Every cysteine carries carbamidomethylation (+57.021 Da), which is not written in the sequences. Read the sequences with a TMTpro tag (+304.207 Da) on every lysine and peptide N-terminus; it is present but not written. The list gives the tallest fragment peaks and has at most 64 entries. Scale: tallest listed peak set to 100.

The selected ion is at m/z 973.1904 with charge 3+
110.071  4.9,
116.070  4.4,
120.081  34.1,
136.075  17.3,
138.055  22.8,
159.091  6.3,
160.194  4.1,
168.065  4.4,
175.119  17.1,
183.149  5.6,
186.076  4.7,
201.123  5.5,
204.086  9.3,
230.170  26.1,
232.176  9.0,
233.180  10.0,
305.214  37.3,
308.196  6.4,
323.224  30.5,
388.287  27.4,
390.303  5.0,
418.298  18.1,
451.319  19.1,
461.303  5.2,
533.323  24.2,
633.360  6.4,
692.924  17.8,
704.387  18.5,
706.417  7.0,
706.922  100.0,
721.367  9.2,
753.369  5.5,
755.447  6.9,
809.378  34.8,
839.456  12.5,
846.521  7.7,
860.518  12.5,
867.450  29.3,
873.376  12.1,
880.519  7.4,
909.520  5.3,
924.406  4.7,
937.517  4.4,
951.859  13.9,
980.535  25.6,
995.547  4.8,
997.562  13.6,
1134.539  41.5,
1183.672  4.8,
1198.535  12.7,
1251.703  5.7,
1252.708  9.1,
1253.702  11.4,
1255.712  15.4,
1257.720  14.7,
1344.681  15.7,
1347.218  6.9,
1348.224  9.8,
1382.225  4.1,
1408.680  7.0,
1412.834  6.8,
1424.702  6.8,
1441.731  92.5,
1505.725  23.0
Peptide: LDGNYLKPPIPLDLMM(+15.99)CFR (prob. 0.60); alternatively LDGNYLKPPIPLDLM(+15.99)MCFR (prob. 0.40)
Too few site-determining ions to place the modification firmly.
Protein's organism: Homo sapiens
Peak assignments (top candidate):
  175.12 y1
  873.38 y6
  1198.54 y9
  1408.68 y11
  1505.73 y12
  753.37 y12(2+)
  418.30 b1
  533.32 b2
  704.39 b4
  867.45 b5
  980.54 b6
  1412.83 b7
  706.92 b7(2+)
  755.45 b8(2+)
  860.52 b10(2+)
  809.38 y6-CH4SO
  924.41 y7-CH4SO
  1134.54 y9-CH4SO
  1344.68 y11-CH4SO
  1441.73 y12-CH4SO
  721.37 y12-CH4SO(2+)
  390.30 a1
  839.46 a5
  951.86 prec-CH4SO(3+)
  308.20 internal PPI
  633.36 internal PPIPLD
  120.08 immonium F
  136.08 immonium Y
  305.21 cleaved tag

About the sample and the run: Origin (species): Homo sapiens. Protein cleavage by trypsin. Fragmentation: HCD; instrument: Orbitrap Exploris 480.